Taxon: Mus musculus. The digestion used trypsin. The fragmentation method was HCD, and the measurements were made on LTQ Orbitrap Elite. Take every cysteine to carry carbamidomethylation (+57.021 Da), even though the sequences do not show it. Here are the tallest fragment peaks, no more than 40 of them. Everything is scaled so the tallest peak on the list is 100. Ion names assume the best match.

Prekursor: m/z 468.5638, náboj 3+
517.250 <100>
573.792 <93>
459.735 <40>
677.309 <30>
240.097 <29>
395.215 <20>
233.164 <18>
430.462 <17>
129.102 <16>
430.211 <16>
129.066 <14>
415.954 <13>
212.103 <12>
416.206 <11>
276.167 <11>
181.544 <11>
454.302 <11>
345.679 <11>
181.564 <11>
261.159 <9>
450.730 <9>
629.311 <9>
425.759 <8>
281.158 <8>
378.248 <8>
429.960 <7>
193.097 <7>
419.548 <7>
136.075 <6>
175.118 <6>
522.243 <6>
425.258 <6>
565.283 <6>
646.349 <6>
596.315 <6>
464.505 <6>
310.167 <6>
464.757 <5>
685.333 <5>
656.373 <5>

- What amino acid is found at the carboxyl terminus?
  Arginine, symbol R.

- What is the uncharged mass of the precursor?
  1402.670 Da, where the mass equals 3 times (m/z − 1.00728).

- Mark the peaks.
  517.25 -> y8++, 573.79 -> y9++, 459.74 -> y7++, 240.10 -> b2-H2O+, 395.22 -> y6++, 276.17 -> y2+, 345.68 -> y5++, 450.73 -> y7-H2O++, 629.31 -> y10-NH3++, 281.16 -> y4++, 175.12 -> y1+, 565.28 -> y9-NH3++

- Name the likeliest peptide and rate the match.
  {"EQLDEVERETR": 0.99}

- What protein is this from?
  Intersectin-1 (Itsn1, Q9Z0R4), residues 583 to 593.

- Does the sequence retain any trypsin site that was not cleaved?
  1 found, after R8.

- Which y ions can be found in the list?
  y1, y2, y4, y5, y6, y7, y8 and y9.

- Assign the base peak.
  At m/z 517.250 the ion is y8++, which denotes the last 8 residues (DEVERETR), charge 2+.